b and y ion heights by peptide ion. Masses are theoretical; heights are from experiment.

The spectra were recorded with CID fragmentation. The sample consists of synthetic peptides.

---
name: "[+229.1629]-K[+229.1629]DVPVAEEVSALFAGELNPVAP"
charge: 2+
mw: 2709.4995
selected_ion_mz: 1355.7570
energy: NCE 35
mass: [587.428, 610.356, 702.455, 792.456, 796.420, 801.523, 848.998, 867.457, 898.576, 922.532, 958.051, 986.561, 997.645, 1014.525, 1051.083, 1068.682, 1107.625, 1127.609, 1164.646, 1197.724, 1198.647, 1213.173, 1262.707, 1285.679, 1298.225, 1326.767, 1425.835, 1512.867, 1513.790, 1583.905, 1696.989, 1844.057, 1915.094]
intensity: [2, 1, 13, 10, 2, 7, 20, 1, 2, 14, 18, 3, 5, 3, 32, 4, 27, 2, 100, 7, 5, 12, 40, 2, 73, 5, 8, 2, 2, 6, 10, 10, 7]
ion: ["b1", "y6", "b2", "b11^2+", "y8", "b3", "b12^2+", "y9", "b4", "b13^2+", "b14^2+", "b15^2+", "b5", "y10", "b16^2+", "b6", "b17^2+", "y11", "b18^2+", "b7", "y12", "b19^2+", "b20^2+", "y13", "b21^2+", "b8", "b9", "b10", "y15", "b11", "b12", "b13", "b14"]

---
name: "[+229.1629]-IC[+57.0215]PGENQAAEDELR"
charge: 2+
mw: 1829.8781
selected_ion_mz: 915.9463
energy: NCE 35
mass: [288.203, 343.254, 417.246, 503.285, 532.273, 600.338, 657.359, 661.315, 664.807, 732.352, 744.823, 786.402, 803.389, 900.445, 931.448, 1028.503, 1045.491, 1099.540, 1170.578, 1174.533, 1231.555, 1299.620, 1328.608, 1414.647, 1488.638, 1543.690, 1656.774]
intensity: [18, 30, 34, 48, 21, 1, 6, 6, 4, 13, 13, 34, 19, 9, 4, 25, 37, 20, 16, 6, 15, 25, 100, 50, 55, 25, 12]
ion: ["y2", "b1", "y3", "b2", "y4", "b3", "b4", "y5", "y12^2+", "y6", "y13^2+", "b5", "y7", "b6", "y8", "b7", "y9", "b8", "b9", "y10", "y11", "b10", "y12", "b11", "y13", "b12", "b13"]

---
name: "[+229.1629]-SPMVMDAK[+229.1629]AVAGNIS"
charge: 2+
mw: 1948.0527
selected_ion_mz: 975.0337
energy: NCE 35
mass: [317.202, 414.255, 530.322, 545.295, 560.304, 587.835, 631.341, 644.364, 653.355, 659.867, 695.385, 702.890, 744.920, 768.410, 775.404, 780.438, 808.949, 816.936, 865.970, 890.431, 922.512, 961.468, 988.599, 1059.636, 1174.663, 1305.703, 1318.726, 1389.763, 1404.772, 1488.832, 1535.812, 1616.890, 1632.865]
intensity: [5, 20, 3, 3, 4, 8, 8, 8, 1, 8, 36, 2, 19, 7, 12, 20, 75, 8, 48, 29, 100, 2, 3, 19, 7, 10, 3, 5, 3, 2, 3, 4, 10]
ion: ["b1", "b2", "y9^2+", "b3", "y6", "y10^2+", "y7", "b4", "y11^2+", "b8^2+", "b9^2+", "y12^2+", "b10^2+", "y13^2+", "b5", "b11^2+", "b12^2+", "y14^2+", "b13^2+", "b6", "b14^2+", "b7", "y8", "y9", "y10", "y11", "b8", "b9", "y12", "b10", "y13", "b12", "y14"]

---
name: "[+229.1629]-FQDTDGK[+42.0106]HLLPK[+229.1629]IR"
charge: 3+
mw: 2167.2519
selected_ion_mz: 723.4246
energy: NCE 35
mass: [288.203, 371.760, 377.239, 428.303, 484.845, 505.297, 532.267, 553.374, 600.796, 620.324, 638.427, 645.461, 657.338, 666.938, 713.880, 742.514, 774.975, 832.488, 836.399, 855.598, 893.420, 896.518, 941.035, 968.682, 997.577, 1063.526, 1105.741, 1200.585, 1313.669, 1332.868, 1426.753]
intensity: [1, 8, 9, 5, 3, 9, 1, 35, 47, 64, 7, 3, 24, 100, 18, 74, 90, 6, 89, 41, 5, 13, 9, 28, 34, 41, 10, 2, 3, 2, 5]
ion: ["y2", "y4^2+", "b1", "y5^2+", "y6^2+", "b2", "b7^2+", "y7^2+", "b8^2+", "b3", "y8^2+", "y3", "b9^2+", "y9^2+", "b10^2+", "y4", "y11^2+", "y12^2+", "b5", "y5", "b6", "y13^2+", "b12^2+", "y6", "b13^2+", "b7", "y7", "b8", "b9", "y9", "b10"]